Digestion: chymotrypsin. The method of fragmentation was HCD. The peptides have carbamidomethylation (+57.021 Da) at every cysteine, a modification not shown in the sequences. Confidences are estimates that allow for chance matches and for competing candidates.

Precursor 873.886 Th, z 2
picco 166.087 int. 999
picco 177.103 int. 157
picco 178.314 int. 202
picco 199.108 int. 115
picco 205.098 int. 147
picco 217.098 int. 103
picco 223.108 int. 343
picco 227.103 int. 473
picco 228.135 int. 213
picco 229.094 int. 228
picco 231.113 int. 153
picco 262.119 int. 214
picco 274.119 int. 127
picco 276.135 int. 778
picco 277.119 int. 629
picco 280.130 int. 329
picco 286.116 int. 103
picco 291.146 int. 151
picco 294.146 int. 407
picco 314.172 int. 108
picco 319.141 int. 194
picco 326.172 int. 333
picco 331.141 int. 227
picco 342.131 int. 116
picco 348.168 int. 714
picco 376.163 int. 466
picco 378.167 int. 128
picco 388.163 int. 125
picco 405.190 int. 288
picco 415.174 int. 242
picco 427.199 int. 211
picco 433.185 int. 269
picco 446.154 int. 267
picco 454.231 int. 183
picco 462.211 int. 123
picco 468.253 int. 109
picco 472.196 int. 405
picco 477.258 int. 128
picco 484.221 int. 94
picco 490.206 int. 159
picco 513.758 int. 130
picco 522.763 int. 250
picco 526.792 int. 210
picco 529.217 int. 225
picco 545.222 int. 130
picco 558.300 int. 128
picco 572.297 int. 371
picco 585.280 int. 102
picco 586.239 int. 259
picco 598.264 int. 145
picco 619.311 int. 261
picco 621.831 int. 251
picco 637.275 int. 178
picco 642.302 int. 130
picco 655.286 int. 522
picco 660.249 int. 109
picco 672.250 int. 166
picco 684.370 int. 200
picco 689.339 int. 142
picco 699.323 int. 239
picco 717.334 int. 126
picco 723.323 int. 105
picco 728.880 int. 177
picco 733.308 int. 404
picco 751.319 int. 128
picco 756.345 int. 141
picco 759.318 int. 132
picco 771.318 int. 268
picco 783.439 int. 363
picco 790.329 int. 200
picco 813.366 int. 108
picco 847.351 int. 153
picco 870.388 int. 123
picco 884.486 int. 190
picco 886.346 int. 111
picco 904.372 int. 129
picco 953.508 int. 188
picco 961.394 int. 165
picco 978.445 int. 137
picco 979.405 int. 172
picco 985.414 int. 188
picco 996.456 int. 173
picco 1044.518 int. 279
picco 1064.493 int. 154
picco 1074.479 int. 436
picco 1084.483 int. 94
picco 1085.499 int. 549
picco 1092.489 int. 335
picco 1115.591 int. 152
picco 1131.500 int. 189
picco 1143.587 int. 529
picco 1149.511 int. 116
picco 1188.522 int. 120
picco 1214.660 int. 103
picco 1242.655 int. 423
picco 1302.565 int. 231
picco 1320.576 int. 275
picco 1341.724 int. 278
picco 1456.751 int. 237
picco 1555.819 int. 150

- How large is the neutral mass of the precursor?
  1745.757 Da = 2 × (m/z − 1.00728).

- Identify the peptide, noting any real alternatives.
    GGGGFGGGGFGGGGIGGGGFGGF	very strong

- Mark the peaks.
  166.087 (y1), 205.098 (y2-H2O), 223.108 (y2), 228.135 (GGI internal), 229.094 (b4), 262.119 (y3-H2O), 280.130 (y3), 319.141 (GGGF internal), 348.168 (a5), 376.163 (b5), 405.190 (a6), 415.174 (b6-H2O), 427.199 (y4), 433.185 (b6), 462.211 (a7), 472.196 (b7-H2O), 484.221 (y5), 490.206 (b7), 529.217 (b8-H2O), 586.239 (b9-H2O), 598.264 (y7), 655.286 (y8), 723.323 (a10), 733.308 (b10-H2O), 751.319 (b10), 790.329 (b11-H2O), 847.351 (b12-H2O), 904.372 (b13-H2O), 961.394 (b14-H2O), 979.405 (b14), 996.456 (y13), 1064.493 (a15), 1074.479 (b15-H2O), 1092.489 (b15), 1131.500 (b16-H2O), 1149.511 (b16), 1188.522 (b17-H2O), 1302.565 (b19-H2O), 1320.576 (b19)

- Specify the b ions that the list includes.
  b4, b5, b6, b7, b10, b14, b15, b16 and b19.

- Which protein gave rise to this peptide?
  Keratin, type II cytoskeletal 1 (KRT1, P04264), residues 100 to 122.

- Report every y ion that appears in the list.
  y1, y2, y3, y4, y5, y7, y8 and y13.